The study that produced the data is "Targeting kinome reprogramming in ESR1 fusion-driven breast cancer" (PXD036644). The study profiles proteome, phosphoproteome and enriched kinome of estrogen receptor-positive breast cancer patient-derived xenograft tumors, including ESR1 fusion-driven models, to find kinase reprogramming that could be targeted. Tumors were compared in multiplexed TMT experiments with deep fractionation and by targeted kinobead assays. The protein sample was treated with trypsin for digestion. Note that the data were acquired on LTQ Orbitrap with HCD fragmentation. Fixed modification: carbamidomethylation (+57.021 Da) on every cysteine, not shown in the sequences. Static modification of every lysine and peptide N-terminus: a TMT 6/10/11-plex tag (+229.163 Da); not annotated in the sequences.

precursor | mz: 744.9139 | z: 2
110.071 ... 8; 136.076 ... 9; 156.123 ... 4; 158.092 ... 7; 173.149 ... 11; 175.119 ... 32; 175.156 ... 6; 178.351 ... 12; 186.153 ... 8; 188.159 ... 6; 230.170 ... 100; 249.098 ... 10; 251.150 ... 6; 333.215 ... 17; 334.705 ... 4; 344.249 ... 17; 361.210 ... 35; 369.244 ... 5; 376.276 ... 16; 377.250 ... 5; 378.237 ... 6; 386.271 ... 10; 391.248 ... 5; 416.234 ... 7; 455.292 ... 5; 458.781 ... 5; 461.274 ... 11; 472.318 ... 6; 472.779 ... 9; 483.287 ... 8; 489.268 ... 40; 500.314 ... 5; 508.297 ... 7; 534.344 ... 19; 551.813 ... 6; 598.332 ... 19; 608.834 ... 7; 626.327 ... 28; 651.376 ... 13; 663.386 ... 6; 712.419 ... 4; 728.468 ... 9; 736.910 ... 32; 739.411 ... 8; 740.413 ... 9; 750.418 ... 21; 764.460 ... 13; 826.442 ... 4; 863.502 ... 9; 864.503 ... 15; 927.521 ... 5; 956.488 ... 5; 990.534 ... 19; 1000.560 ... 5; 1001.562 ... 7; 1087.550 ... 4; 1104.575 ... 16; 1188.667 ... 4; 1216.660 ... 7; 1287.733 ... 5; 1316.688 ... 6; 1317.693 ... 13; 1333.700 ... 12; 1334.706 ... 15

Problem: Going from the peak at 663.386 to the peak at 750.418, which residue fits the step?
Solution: The step is 87.032; serine (S) has residue mass 87.032 and matches it.

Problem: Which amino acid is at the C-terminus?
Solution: K, that is, lysine.

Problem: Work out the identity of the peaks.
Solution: 110.07 -> imm. H, 230.17 -> whole tag, 333.22 -> a1, 361.21 -> b1, 376.28 -> y1, 461.27 -> a2, 489.27 -> b2, 534.34 -> y3, 598.33 -> a3, 626.33 -> b3, 663.39 -> y4, 739.41 -> b4, 750.42 -> y5, 826.44 -> b5, 863.50 -> y6, 1000.56 -> y7

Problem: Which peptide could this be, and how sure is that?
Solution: MQHLSEGTK, 0.99